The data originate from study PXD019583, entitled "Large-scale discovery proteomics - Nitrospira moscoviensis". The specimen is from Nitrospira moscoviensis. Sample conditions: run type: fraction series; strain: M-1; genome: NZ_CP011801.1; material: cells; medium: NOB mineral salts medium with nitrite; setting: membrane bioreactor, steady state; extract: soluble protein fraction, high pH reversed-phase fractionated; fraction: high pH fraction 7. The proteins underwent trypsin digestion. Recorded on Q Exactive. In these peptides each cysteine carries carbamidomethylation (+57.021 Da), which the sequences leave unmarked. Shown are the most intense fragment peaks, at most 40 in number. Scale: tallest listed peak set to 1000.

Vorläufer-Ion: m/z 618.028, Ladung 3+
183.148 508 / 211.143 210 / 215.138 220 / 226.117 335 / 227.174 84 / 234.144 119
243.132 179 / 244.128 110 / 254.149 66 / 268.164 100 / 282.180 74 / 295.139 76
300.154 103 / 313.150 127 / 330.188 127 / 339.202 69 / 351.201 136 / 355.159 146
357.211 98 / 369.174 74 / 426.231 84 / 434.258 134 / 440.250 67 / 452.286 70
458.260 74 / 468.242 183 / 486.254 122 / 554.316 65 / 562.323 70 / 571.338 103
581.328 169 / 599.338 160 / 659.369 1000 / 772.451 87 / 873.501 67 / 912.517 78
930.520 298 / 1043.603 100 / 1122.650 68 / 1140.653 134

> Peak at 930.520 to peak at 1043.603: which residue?
The separation is 113.083, consistent with leucine or isoleucine (L/I) at residue mass 113.084.

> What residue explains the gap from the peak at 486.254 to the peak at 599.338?
The gap is 113.084, which matches leucine or isoleucine (L/I), residue mass 113.084.

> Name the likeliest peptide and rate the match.
LEGSVLIPLGTLPQSLSK, probability 99%

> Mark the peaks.
183.148,internal IP-CO
211.143,internal IP
215.138,a2
226.117,internal PQ
227.174,internal LI
234.144,y2
243.132,b2
244.128,internal GSV
268.164,internal PLG
295.139,internal PQS-H2O
300.154,b3
313.150,internal PQS
330.188,y6++
339.202,internal LPQ
357.211,internal GSVL
369.174,b4-H2O
426.231,internal LPQS
434.258,y4
440.250,internal TLPQ
458.260,a5
468.242,b5-H2O
486.254,b5
571.338,a6
581.328,b6-H2O
599.338,b6
659.369,y6
772.451,y7
873.501,y8
912.517,y9-H2O
930.520,y9
1043.603,y10
1122.650,y11-H2O
1140.653,y11